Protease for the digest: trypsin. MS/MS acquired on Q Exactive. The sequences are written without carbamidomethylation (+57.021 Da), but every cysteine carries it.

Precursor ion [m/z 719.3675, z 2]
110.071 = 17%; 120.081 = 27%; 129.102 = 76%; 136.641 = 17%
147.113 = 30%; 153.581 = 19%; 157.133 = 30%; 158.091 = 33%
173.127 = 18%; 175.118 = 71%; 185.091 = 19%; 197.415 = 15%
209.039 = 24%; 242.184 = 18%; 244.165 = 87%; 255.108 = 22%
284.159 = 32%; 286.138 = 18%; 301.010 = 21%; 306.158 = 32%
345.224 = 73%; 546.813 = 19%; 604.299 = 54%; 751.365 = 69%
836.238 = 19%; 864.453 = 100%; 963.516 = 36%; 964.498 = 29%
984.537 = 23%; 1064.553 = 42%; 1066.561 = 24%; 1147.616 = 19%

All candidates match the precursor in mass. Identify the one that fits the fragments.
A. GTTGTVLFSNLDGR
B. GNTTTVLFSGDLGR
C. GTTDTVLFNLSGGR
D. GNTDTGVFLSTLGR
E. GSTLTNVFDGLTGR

B
Count the b and y ions that match: 2 for A, 7 for B, 1 for C, 2 for D and 2 for E.

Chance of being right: 0.99
Peaks accounted for: 864.453 -> y8 | 345.224 -> y3 | 175.118 -> y1 | 751.365 -> y7 | 604.299 -> y6 | 1064.553 -> y10 | 963.516 -> y9 | 158.091 -> y1-NH3 | 120.081 -> imm F | 255.108 -> b3-H2O | 1147.616 -> y11-H2O | 286.138 -> internal-GDL